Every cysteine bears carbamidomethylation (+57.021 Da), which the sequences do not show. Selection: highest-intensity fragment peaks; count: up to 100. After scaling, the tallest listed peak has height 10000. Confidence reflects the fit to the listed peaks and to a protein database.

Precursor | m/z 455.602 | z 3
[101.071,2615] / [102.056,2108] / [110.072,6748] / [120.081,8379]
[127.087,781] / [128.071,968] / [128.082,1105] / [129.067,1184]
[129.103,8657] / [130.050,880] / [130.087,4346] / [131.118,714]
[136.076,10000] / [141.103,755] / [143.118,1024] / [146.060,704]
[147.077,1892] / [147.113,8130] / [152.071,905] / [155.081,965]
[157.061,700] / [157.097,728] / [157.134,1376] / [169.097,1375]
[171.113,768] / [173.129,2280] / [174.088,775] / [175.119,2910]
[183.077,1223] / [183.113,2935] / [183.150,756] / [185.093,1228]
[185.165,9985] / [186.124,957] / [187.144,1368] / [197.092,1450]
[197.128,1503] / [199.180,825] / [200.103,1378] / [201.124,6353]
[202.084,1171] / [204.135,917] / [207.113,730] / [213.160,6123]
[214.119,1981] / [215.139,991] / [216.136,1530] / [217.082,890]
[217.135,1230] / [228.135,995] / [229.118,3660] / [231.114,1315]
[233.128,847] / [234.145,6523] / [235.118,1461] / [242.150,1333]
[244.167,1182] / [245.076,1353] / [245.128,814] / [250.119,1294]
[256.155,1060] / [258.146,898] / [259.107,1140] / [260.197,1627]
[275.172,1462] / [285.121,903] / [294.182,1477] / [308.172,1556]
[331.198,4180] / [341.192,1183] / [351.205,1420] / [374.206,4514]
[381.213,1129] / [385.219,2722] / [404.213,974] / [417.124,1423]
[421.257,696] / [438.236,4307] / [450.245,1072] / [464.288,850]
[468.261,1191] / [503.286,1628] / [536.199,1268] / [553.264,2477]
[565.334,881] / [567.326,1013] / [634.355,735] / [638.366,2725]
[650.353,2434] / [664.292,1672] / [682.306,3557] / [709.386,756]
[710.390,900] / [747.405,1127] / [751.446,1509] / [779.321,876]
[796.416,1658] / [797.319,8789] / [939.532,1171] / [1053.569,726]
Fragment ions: 110.072 = imm(H) | 129.103 = y1-H2O | 130.087 = y1-NH3 | 147.113 = y1 | 157.097 = y3-H2O^2+ | 185.165 = a2 | 213.160 = b2 | 216.136 = y2-H2O | 234.145 = y2 | 308.172 = internal AVH | 331.198 = y3 | 421.257 = internal IAVH | 450.245 = y4-H2O | 468.261 = y4 | 567.326 = y5 | 638.366 = y6 | 751.446 = y7 | 939.532 = y9 | 1053.569 = y10
Candidate sequences:
  VLVNSTIAVHPSK [confident, 99%]
PTMs: none
Elemental formula: C61H105N17O18
Explained intensity: 32%
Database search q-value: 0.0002
Species: Caenorhabditis elegans
Precursor neutral mass: 1363.784 Da
Residues whose order the peaks leave open: V1-L2, S5-T6

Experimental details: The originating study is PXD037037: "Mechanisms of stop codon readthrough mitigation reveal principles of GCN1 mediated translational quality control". The study covers Caenorhabditis elegans and Homo sapiens. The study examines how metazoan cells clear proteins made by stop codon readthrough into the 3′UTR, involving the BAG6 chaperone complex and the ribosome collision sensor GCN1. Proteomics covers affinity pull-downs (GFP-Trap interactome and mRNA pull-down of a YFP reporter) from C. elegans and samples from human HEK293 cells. The peptides come from proteins digested with trypsin. The peptide ions were fragmented by HCD; the mass spectrometer was Q Exactive HF.